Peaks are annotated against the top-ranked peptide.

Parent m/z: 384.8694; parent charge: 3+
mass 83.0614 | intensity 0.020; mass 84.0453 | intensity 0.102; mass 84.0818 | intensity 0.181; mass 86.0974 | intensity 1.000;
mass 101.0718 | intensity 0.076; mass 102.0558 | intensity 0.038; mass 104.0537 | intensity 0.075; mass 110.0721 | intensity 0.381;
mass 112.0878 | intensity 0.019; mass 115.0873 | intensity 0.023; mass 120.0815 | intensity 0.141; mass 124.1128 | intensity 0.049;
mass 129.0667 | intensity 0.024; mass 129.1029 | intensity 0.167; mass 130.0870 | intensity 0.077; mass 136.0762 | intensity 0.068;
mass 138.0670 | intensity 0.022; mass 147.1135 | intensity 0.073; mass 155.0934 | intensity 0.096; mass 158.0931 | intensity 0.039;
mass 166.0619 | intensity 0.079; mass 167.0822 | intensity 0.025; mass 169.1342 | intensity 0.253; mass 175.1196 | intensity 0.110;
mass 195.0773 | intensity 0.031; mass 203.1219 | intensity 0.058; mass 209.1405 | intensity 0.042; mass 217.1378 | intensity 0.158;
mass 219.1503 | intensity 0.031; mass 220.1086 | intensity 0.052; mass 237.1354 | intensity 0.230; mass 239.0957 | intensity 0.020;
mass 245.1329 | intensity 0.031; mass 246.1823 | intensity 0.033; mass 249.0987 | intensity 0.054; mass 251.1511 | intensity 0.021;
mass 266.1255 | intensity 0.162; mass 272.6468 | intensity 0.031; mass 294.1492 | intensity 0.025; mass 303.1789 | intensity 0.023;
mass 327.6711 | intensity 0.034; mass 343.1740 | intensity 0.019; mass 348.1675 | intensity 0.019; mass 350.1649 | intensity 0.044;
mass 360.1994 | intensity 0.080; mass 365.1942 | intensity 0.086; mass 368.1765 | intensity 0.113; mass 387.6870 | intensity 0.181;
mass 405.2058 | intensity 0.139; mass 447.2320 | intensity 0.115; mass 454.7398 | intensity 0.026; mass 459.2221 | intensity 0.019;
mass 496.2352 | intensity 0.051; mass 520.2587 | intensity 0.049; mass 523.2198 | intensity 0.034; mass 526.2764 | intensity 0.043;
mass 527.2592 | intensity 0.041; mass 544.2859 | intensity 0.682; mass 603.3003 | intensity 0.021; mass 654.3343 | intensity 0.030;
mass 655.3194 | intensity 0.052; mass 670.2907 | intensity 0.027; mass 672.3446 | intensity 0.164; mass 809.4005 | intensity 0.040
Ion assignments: {"imm(Q-NH3)": 84.0453, "imm(L/I)": 86.0974, "imm(Q)": 101.0718, "imm(M)": 104.0537, "imm(H)": 110.0721, "imm(R-NH3)": 112.0878, "int. GA": 129.0667, "y1-NH3": 158.0931, "y1": 175.1196, "int. VH-CO": 209.1405, "a2": 217.1378, "int. VH": 237.1354, "b2": 245.1329, "int. HQ": 266.1255, "y6++": 272.6468, "y3": 303.1789, "y7-H2O++": 327.6711, "y4-NH3": 343.1740, "y4": 360.1994, "int. VHQ": 365.1942, "int. MVH": 368.1765, "y8++": 405.2058, "y5": 447.2320, "y9++": 454.7398, "int. MVHQ": 496.2352, "y10++": 520.2587, "y6-H2O": 526.2764, "y6-NH3": 527.2592, "y6": 544.2859, "y7-H2O": 654.3343, "y7-NH3": 655.3194, "y7": 672.3446, "y8": 809.4005}
Likeliest peptide: IMVHQPSGGAR
Confidence: 99%
Formula: C48H81N17O14S; Theoretical neutral mass: 1151.5870 Da; Error: -0.5 ppm; Backbone bonds with an ion: 9 of 10; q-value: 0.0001; Observed mass: 1151.586 Da

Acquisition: Taxonomy: Sparus aurata. Conditions of this sample: material: liver; trial: net handling; time: 45 days. Digestion enzyme: trypsin. The peptides were measured on Q Exactive.